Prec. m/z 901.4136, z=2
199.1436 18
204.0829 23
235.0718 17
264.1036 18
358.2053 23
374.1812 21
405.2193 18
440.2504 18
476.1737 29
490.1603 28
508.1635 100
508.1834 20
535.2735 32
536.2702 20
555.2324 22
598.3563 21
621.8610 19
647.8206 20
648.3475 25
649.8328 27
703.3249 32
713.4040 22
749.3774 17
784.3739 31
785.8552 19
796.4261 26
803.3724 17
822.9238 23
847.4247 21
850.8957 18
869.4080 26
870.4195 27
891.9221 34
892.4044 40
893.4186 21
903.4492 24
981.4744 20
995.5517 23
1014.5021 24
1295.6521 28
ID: M(ox)SASDPN(deam)SSIFLTDTAK
Certainty: 25%
Other candidates: M(ox)SASDPNSSIFLTDTAK picked at isotope +1 - 10%
Precursor neutral mass: 1800.813 Da
Interpreted peaks for the leading candidate:
b(2)	235.0718
b(5)-H2O	490.1603
b(5)	508.1635
y(5)	535.2735
y(12)++	647.8206
y(6)	648.3475
y(15)++	784.3739
prec-CH4SO++	869.4080
prec-H2O++	892.4044

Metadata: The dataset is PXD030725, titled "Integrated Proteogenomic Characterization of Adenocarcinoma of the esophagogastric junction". Organism(s): Homo sapiens. Conditions of this sample: material: esophagogastric junction tissue. Enzyme: trypsin. The instrument used was autoflex.